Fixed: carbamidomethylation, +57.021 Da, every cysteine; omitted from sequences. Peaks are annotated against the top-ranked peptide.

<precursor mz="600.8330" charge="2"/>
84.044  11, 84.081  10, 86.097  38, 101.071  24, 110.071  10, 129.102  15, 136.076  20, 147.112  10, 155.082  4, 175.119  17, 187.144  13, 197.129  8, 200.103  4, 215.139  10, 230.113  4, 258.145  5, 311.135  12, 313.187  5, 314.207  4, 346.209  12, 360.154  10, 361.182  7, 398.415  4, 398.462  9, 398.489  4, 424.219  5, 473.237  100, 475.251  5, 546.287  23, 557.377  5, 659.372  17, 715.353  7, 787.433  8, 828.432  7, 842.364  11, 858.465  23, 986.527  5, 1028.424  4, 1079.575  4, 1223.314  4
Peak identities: y1 +K at 147.112; y3 +AQ at 346.209; y4 +E at 475.251; y5 +A at 546.287; y6 +I at 659.372; y7 +Q at 787.433; y8 +A at 858.465; y9 +Q at 986.527; b2 +LT at 215.139; y1-H2O at 129.102; y2-NH3 at 258.145; b2-H2O at 197.129; a2 at 187.144; int AQI at 313.187; imm. E-H2O at 84.044; imm. K-NH3 at 84.081; imm. L/I at 86.097; imm. Q at 101.071
Best match: LTQAQIAEAQK
Estimated probability: 0.99
Modifications: none; Precursor mass error: +0.4 ppm; Matched intensity: 49%; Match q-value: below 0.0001

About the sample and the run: Sample from Schistosoma mansoni. The sample: material: esophageal fragment; time: adult, 45 days after mouse infection. Proteins were subjected to digestion with trypsin.